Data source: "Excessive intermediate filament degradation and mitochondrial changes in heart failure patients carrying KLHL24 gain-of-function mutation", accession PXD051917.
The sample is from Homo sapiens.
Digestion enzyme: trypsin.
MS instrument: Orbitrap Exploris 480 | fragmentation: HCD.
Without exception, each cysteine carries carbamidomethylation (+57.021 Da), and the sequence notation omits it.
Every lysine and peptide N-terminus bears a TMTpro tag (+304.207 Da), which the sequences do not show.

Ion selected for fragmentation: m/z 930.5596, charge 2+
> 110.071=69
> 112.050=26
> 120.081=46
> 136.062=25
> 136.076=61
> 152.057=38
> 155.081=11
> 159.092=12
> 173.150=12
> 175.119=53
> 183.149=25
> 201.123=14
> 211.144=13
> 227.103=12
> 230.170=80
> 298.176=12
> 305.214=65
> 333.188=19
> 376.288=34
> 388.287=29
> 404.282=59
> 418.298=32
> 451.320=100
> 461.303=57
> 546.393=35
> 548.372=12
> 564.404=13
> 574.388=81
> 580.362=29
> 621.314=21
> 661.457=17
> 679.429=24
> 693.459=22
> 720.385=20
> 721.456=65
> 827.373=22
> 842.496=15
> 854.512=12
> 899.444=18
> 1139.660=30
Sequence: VGIFPISYVEK
Match confidence: 99%
Competing matches: nothing close
Elemental formula: C77[13C]14H144N14[15N]4O22; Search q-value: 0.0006; Protein: Sorbin and SH3 domain-containing protein 2 (SORBS2, O94875); Precursor neutral mass: 1859.105 Da; Stretches of unproven order: P5-S7
Assignments: 451.32: y1, 580.36: y2, 679.43: y3, 842.50: y4, 1139.66: y7, 404.28: b1, 461.30: b2, 574.39: b3, 721.46: b4, 376.29: a1, 546.39: a3, 693.46: a4, 183.15: int PI-CO, 201.12: int IS, 211.14: int PI, 298.18: int PIS, 120.08: F immonium, 136.08: Y immonium, 305.21: intact tag